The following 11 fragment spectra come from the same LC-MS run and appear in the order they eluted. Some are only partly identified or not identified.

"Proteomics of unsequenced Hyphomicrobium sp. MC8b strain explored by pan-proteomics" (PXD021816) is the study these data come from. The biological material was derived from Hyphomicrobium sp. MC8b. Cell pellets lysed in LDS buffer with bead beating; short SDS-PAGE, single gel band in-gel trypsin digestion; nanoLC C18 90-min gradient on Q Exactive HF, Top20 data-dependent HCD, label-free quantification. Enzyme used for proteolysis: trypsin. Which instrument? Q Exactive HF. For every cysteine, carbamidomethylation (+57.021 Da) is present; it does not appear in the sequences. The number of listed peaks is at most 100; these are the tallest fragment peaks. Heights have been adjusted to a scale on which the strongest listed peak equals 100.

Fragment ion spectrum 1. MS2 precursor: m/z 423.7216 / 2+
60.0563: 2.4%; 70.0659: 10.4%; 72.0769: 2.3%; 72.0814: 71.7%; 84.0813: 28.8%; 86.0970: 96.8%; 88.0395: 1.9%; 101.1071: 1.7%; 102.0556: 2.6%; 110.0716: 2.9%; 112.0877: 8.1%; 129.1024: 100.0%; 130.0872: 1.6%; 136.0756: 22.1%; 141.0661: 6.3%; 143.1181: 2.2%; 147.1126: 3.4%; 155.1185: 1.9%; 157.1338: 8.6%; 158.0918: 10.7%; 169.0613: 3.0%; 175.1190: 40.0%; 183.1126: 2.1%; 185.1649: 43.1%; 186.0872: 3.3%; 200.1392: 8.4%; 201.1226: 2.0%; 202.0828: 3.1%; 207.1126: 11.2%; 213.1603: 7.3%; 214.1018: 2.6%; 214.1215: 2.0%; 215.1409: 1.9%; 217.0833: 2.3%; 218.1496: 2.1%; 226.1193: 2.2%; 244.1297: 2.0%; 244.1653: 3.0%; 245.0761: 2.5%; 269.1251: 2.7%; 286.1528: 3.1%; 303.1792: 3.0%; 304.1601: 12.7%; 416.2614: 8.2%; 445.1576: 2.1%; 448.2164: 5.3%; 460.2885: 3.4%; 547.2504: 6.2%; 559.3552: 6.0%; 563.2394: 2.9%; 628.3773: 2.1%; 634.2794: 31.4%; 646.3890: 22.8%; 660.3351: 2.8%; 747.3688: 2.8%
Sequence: VLSNEER
Match probability: 95%
Other contenders: -
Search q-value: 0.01
Interpreted peaks: imm V 72.08, imm L/I 86.10, imm E 102.06, imm R-NH3 112.09, y1-NH3+ 158.09, y1+ 175.12, int LS-H2O 183.11, a2+ 185.16, int LS 201.12, int SN 202.08, b2+ 213.16, y2-H2O+ 286.15, y2+ 304.16, y4+ 547.25, y5+ 634.28, y6+ 747.37

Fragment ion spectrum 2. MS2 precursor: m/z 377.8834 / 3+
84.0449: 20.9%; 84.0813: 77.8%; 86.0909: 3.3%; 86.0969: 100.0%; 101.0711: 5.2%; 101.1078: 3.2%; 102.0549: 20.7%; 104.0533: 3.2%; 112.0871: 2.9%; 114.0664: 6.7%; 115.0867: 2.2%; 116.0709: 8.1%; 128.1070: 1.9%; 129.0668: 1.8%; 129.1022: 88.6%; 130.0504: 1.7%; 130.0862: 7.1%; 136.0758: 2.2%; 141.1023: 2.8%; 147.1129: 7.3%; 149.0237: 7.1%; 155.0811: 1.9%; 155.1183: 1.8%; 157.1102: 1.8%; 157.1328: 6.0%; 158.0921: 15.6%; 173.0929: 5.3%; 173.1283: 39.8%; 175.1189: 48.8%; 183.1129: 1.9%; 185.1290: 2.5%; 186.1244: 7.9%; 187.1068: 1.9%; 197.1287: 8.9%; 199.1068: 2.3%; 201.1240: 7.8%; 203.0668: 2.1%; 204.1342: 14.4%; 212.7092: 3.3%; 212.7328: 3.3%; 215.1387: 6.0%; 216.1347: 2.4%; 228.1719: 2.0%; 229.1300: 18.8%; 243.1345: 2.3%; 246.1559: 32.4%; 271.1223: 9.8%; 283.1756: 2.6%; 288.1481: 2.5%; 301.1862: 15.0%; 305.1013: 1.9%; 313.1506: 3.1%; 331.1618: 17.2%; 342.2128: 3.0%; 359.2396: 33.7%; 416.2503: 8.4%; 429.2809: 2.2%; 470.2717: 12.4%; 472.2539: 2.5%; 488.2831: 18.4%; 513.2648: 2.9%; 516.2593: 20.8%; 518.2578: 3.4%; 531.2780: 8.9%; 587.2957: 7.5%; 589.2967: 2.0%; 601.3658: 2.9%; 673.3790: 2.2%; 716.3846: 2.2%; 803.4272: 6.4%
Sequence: SVKTDIEIAR
Match probability: 99%
Other contenders: -
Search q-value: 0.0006
Interpreted peaks: imm E-H2O 84.04, imm K-NH3 84.08, imm L/I 86.10, imm K 101.11, imm E 102.05, imm R-NH3 112.09, int IA-CO 157.13, y1-NH3+ 158.09, y1+ 175.12, int IA 185.13, b2+ 187.11, int IE-CO 215.14, int VK 228.17, y2-NH3+ 229.13, int IE 243.13, y2+ 246.16, y5++ 301.19, y3-NH3+ 342.21, y3+ 359.24, b4+ 416.25, y4-H2O+ 470.27, y4+ 488.28, b5-H2O+ 513.26, b5+ 531.28, y5+ 601.37

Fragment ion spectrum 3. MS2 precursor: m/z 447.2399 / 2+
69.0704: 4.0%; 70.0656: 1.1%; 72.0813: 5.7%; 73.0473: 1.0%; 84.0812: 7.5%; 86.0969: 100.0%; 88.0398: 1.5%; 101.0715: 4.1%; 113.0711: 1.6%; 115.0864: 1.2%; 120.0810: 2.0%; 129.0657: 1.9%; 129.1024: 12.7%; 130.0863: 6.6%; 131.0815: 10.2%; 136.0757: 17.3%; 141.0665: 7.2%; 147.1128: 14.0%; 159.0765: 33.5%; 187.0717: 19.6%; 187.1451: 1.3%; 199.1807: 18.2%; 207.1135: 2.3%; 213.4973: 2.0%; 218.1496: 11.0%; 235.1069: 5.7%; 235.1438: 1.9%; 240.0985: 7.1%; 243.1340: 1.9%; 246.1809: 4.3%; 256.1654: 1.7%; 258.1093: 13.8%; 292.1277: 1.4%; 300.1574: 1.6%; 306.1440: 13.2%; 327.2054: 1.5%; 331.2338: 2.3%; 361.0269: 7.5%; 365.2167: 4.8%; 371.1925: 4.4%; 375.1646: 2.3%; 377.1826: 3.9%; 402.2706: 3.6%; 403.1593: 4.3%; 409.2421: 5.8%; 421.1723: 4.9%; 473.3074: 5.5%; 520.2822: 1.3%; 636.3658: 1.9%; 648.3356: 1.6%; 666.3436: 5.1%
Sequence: DAAYAAIAK
Match probability: 99%
Other contenders: -
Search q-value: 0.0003
Interpreted peaks: imm K-NH3 84.08, imm L/I 86.10, a1+ 88.04, y1-H2O+ 129.10, y1-NH3+ 130.09, imm Y 136.08, y1+ 147.11, a2+ 159.08, b2+ 187.07, int AY-CO 207.11, y2+ 218.15, int AY 235.11, b3-H2O+ 240.10, int AAI 256.17, b3+ 258.11, int AAY 306.14, int AAIA 327.21, y3+ 331.23, int AAYA 377.18, y4+ 402.27, b4-H2O+ 403.16, b4+ 421.17, y5+ 473.31, y6+ 636.37

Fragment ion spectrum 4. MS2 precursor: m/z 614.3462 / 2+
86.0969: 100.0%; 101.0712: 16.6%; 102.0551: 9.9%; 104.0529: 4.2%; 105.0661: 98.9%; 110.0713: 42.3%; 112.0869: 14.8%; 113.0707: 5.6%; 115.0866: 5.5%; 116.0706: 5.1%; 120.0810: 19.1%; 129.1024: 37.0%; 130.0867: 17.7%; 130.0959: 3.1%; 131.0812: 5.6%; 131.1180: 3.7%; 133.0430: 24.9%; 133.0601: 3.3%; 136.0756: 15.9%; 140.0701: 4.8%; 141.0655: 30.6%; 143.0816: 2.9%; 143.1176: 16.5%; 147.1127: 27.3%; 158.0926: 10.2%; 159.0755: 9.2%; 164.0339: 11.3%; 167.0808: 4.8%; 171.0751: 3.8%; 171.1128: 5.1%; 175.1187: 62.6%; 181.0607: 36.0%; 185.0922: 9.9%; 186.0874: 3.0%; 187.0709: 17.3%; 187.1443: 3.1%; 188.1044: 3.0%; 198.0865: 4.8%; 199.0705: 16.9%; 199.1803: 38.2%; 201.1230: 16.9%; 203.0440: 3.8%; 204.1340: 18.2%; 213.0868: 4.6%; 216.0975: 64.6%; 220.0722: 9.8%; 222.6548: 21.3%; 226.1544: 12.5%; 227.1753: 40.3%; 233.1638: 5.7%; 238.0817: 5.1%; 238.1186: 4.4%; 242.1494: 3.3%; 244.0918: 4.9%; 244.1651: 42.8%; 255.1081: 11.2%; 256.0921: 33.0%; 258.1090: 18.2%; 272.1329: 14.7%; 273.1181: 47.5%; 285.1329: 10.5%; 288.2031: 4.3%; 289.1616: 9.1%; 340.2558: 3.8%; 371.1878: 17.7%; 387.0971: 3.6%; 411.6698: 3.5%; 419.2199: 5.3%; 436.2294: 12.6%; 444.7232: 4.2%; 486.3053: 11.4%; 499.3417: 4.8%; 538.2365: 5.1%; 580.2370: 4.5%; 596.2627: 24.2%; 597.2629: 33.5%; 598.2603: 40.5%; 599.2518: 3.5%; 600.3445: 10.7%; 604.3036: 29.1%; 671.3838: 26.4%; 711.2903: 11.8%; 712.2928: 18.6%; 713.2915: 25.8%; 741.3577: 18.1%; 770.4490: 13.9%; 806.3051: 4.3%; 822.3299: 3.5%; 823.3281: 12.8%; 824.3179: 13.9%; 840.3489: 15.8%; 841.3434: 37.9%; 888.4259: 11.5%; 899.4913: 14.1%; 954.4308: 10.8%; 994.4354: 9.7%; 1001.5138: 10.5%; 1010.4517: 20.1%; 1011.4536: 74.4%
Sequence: ILLFHGQSGAGK
Match probability: 99%
Other contenders: -
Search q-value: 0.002
Interpreted peaks: imm L/I 86.10, imm Q 101.07, imm H 110.07, imm F 120.08, y1-H2O+ 129.10, y1-NH3+ 130.09, y1+ 147.11, int GAG 186.09, int SGA-H2O 198.09, a2+ 199.18, y2+ 204.13, int SGA 216.10, b2+ 227.18, int GQS-H2O 255.11, int GQS 273.12, b3+ 340.26, y8++ 371.19, y5+ 419.22, y9++ 444.72, y7+ 604.30, y8+ 741.36, y9+ 888.43, y10+ 1001.51

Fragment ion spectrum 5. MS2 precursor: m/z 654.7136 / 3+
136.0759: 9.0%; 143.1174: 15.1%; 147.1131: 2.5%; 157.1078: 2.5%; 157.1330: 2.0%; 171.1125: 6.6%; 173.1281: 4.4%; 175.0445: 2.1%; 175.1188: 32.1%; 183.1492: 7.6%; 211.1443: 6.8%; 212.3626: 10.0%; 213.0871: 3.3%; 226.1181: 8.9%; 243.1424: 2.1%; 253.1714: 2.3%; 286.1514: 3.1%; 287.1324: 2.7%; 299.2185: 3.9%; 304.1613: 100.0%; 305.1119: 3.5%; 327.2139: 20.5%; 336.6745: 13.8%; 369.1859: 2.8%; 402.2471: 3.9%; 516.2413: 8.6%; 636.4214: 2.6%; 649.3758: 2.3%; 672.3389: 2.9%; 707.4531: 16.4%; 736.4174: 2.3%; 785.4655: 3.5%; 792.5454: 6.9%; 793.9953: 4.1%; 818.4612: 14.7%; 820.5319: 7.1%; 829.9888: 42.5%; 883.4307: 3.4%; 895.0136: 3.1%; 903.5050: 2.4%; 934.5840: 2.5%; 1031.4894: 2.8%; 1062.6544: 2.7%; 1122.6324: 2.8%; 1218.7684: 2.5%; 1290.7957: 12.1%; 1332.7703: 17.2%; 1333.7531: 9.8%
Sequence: GLRPIVAINKIDRPDER
Match probability: 99%
Other contenders: -
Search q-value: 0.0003
Interpreted peaks: a2+ 143.12, y1-H2O+ 157.11, b2+ 171.11, y1+ 175.12, int PI-CO 183.15, int PI 211.14, int PD 213.09, y2-H2O+ 286.15, y2-NH3+ 287.13, a3+ 299.22, y2+ 304.16, b3+ 327.21, y5++ 336.67, int DRP 369.19, y4+ 516.24, b6+ 636.42, y5+ 672.34, b7+ 707.45, a8+ 792.55, y14++ 818.46, b8+ 820.53, b15++ 829.99, y7-NH3+ 883.43, b9+ 934.58, b12+ 1290.80

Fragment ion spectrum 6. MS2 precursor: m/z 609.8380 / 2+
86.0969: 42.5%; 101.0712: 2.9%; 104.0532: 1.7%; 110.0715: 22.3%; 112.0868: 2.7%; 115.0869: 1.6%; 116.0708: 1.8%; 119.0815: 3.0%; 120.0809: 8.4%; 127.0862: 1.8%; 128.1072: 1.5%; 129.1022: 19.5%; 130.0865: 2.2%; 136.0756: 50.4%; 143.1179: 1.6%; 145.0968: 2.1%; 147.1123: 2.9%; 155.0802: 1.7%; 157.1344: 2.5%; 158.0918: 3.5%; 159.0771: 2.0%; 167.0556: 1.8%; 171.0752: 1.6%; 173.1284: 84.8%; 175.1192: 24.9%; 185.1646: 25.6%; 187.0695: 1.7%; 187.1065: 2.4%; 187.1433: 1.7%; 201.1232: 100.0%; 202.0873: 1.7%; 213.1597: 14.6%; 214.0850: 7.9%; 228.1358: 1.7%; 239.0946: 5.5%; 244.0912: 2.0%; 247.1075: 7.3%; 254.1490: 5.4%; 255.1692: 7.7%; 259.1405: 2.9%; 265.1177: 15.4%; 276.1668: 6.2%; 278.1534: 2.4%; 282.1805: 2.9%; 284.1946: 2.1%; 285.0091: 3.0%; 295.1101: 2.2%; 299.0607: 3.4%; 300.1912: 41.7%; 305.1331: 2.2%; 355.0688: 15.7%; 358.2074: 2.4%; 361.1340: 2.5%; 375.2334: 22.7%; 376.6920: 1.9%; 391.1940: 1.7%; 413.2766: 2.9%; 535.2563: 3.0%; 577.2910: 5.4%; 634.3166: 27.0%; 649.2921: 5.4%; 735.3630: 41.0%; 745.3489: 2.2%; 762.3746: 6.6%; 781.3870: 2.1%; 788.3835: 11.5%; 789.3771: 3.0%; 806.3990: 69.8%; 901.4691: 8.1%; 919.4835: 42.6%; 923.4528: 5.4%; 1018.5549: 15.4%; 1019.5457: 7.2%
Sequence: SIVIATGSDVTR
Match probability: 99%
Other contenders: -
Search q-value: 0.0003
Interpreted peaks: imm L/I 86.10, imm R-NH3 112.09, y1-NH3+ 158.09, int TG 159.08, a2+ 173.13, y1+ 175.12, int IV-CO 185.16, b2+ 201.12, int IV 213.16, y2-NH3+ 259.14, y2+ 276.17, b3-H2O+ 282.18, int VIA 284.19, b3+ 300.19, y3-NH3+ 358.21, int TGSD 361.13, y3+ 375.23, b4+ 413.28, y5+ 577.29, y6+ 634.32, y7+ 735.36, y8-H2O+ 788.38, y8-NH3+ 789.38, y8+ 806.40, y9-H2O+ 901.47, y9+ 919.48, y10+ 1018.55

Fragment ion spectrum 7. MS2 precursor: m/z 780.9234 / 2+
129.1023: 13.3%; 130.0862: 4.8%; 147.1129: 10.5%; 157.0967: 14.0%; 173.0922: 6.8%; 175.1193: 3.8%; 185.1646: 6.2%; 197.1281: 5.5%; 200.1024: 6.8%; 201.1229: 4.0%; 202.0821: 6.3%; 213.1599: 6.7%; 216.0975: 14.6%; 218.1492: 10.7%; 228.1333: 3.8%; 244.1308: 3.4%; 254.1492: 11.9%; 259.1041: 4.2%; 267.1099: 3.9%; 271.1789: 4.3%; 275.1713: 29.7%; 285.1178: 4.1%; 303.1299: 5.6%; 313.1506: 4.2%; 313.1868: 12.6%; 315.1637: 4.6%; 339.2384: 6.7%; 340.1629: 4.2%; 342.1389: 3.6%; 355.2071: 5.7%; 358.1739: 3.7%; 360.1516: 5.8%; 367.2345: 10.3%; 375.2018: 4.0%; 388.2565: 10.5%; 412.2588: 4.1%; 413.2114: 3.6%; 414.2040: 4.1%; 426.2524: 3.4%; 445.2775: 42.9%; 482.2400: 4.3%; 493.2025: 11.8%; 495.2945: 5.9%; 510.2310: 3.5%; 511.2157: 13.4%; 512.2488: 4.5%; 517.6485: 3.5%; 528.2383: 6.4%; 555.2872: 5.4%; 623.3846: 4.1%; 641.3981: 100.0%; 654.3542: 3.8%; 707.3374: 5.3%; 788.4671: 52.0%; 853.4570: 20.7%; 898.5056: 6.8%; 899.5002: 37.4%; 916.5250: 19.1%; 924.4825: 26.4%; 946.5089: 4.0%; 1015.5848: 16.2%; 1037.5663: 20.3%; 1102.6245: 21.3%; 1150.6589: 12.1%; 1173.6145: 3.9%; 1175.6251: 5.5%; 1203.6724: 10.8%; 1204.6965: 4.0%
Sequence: VGSNTSVQFPVGLGAK
Match probability: 99%
Other contenders: -
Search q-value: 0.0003
Interpreted peaks: a2+ 129.10, y1-NH3+ 130.09, y1+ 147.11, b2+ 157.10, int PV 197.13, y2-NH3+ 201.12, int SN 202.08, int NT 216.10, y2+ 218.15, int VQ 228.13, b3+ 244.13, int PVG 254.15, int GSN 259.10, y3+ 275.17, int SNT-H2O 285.12, int SNT 303.13, int SVQ 315.16, b4-H2O+ 340.16, b4+ 358.17, int GSNT 360.15, int PVGL 367.23, int VQF 375.20, y4+ 388.26, y5+ 445.28, int PVGLGA 495.29, b6-H2O+ 528.24, y7+ 641.40, y8+ 788.47, y9-NH3+ 899.50, y9+ 916.53, y10+ 1015.58, y11+ 1102.62, y12+ 1203.67

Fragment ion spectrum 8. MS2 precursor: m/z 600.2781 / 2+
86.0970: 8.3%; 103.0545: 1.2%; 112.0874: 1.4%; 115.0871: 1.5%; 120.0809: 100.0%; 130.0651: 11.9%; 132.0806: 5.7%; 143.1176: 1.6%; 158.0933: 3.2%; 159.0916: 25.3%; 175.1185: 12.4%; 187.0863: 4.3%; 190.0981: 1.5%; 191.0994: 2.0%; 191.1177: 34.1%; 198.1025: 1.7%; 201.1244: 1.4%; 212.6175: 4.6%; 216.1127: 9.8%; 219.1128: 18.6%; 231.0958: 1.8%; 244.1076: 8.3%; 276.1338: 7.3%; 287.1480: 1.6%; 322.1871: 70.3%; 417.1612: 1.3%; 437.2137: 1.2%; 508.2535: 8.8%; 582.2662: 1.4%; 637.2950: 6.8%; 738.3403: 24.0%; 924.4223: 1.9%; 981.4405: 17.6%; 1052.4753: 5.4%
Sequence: FAGWTEADFR
Match probability: 99%
Other contenders: -
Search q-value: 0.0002
Interpreted peaks: imm R-NH3 112.09, imm F 120.08, y1-NH3+ 158.09, imm W 159.09, y1+ 175.12, a2+ 191.12, int GW-CO 216.11, b2+ 219.11, int TE 231.10, int GW 244.11, b3+ 276.13, y2+ 322.19, int TEAD 417.16, y3+ 437.21, y4+ 508.25, y5+ 637.30, y6+ 738.34, y7+ 924.42, y8+ 981.44, y9+ 1052.48

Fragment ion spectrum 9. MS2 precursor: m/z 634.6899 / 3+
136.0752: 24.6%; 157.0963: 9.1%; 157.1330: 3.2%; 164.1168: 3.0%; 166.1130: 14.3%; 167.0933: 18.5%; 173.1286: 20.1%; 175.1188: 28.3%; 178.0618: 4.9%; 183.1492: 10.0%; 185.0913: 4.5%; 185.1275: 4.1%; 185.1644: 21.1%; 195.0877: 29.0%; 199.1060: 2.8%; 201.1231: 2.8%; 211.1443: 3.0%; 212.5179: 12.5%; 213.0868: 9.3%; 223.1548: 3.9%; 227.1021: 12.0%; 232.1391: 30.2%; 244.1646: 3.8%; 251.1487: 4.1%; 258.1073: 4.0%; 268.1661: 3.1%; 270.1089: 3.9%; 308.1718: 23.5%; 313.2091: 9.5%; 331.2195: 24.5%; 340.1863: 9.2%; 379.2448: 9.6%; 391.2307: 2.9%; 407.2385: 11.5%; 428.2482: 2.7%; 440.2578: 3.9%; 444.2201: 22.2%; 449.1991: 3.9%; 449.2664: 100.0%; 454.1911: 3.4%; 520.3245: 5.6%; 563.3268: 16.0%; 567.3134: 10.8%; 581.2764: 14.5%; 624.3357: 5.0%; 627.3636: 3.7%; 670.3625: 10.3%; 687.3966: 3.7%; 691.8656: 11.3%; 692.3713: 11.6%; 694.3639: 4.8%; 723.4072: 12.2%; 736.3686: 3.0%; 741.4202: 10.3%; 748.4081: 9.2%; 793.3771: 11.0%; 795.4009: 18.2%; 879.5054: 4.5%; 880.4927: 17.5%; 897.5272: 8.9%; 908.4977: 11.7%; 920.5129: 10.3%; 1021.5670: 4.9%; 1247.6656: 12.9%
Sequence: VIGHLAADLDPLGLADRR
Match probability: 45%
Other contenders: VIGHLAADLDPLGIADRR 45%
Interpreted peaks under the best match: y2++ 166.11, y1+ 175.12, a2+ 185.16, int AAD 258.11, int PLG 268.17, int IGH 308.17, y2-H2O+ 313.21, y2+ 331.22, a4+ 379.24, b4+ 407.24, y8-H2O++ 440.26, y8++ 449.27, b5+ 520.32, y10++ 563.33, int PLGLAD 567.31, y6-NH3+ 670.36, y6+ 687.40, y13++ 691.87, y13++ M+1 692.37, y14++ 748.41, y8-H2O+ 879.51, y8-NH3+ 880.49, y8+ 897.53

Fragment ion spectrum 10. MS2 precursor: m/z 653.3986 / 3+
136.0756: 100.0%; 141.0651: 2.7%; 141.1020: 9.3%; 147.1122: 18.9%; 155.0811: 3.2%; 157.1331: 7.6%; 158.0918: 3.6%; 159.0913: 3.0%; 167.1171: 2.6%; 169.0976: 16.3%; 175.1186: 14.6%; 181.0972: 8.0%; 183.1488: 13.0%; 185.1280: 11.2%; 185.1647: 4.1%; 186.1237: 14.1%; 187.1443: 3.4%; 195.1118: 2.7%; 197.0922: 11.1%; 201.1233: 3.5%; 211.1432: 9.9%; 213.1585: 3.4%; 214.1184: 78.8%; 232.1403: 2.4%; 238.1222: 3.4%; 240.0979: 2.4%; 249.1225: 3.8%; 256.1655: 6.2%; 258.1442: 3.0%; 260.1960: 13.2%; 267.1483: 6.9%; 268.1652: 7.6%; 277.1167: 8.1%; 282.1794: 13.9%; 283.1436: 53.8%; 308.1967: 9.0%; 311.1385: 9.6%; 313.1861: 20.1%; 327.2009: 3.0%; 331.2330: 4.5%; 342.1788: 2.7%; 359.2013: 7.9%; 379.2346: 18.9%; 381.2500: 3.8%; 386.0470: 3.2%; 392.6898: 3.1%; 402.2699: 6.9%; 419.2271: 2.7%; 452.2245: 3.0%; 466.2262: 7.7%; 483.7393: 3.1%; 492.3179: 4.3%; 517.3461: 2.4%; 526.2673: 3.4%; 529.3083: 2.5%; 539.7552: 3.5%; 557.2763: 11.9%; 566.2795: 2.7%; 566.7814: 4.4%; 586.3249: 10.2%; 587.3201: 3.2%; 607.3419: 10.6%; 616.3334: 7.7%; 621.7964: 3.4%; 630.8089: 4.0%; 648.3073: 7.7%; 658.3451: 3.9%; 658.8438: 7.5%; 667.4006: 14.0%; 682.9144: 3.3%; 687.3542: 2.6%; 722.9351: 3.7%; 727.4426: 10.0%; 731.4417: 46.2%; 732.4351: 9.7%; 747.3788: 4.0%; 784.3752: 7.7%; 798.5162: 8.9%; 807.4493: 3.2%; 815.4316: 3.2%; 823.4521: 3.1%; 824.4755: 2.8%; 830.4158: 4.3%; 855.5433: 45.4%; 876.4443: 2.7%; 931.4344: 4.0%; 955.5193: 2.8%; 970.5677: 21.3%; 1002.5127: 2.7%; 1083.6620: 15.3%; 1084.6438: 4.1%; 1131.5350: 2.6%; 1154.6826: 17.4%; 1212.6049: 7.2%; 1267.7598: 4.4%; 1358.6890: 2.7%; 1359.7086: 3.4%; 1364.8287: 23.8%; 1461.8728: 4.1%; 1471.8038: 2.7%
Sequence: VNVIAPPLAIDGPALTIRK
Match probability: 99%
Other contenders: -
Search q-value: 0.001
Interpreted peaks: y1+ 147.11, a2+ 186.12, b2-NH3+ 197.09, b2+ 214.12, int IAP 282.18, int PPL 308.20, b3+ 313.19, int NVI 327.20, int IAPP 379.23, int VIAP 381.25, int PPLAI 492.32, y4+ 517.35, int PPLAID 607.34, y13++ 682.91, y14-NH3++ 722.94, y14++ 731.44, y7+ 798.52, y8+ 855.54, y9+ 970.57, y10+ 1083.66, y11+ 1154.68, y12+ 1267.76, y13+ 1364.83, y14+ 1461.87

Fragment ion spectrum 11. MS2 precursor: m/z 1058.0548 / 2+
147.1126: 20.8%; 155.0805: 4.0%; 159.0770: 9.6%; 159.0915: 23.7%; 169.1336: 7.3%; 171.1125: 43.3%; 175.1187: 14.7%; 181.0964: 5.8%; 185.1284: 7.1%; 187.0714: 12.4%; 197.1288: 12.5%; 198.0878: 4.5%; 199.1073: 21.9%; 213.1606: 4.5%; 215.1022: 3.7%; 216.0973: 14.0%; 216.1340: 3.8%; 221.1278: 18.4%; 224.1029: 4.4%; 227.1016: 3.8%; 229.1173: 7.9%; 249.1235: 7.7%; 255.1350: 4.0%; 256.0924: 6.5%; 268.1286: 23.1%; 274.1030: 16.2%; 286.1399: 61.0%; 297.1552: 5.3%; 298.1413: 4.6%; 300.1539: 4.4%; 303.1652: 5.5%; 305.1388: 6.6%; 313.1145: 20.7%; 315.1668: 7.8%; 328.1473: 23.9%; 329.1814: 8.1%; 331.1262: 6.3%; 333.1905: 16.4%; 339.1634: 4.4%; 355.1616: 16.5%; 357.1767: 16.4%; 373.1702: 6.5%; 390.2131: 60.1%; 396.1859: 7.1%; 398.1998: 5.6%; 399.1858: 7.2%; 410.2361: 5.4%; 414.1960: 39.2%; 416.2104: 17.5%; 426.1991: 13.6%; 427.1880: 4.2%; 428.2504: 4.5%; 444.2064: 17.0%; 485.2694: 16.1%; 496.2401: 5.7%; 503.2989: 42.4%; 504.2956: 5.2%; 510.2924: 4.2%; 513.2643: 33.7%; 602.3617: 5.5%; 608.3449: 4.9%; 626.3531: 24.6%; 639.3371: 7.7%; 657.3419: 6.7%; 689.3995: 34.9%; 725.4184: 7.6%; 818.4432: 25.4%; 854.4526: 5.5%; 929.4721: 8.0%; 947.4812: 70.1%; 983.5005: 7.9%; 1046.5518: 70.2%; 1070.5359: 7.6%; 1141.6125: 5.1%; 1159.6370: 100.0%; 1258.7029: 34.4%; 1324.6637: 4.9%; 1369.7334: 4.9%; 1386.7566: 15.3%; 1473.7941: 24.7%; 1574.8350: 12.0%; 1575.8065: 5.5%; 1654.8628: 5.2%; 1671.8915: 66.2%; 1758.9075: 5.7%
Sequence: GLDASPTSQVLVEESVLGWK
Match probability: 99%
Other contenders: -
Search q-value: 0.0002
Interpreted peaks: y1+ 147.11, int AS 159.08, imm W 159.09, b2+ 171.11, int PT-H2O 181.10, int DA 187.07, int SQ-H2O 198.09, int PT 199.11, int VL 213.16, int SQ 216.10, int LD 229.12, int DAS-H2O 256.09, b3-H2O+ 268.13, int DAS 274.10, b3+ 286.14, int SQV-H2O 297.16, int LDA 300.15, int SQV 315.17, a4+ 329.18, y2+ 333.19, b4-H2O+ 339.16, b4+ 357.18, int SPTS 373.17, y3+ 390.21, int PTSQ 414.20, a5+ 416.21, b5-H2O+ 426.20, int SQVL 428.25, b5+ 444.21, y4+ 503.30, int PTSQV 513.26, y5+ 602.36, int PTSQVL 626.35, y6+ 689.40, y7+ 818.44, y8-H2O+ 929.47, y8+ 947.48, y9+ 1046.55, y10-H2O+ 1141.61, y10+ 1159.64, y11+ 1258.70, y12-NH3+ 1369.73, y12+ 1386.76, y13+ 1473.79, y14+ 1574.84, y15-NH3+ 1654.86, y15+ 1671.89, y16+ 1758.91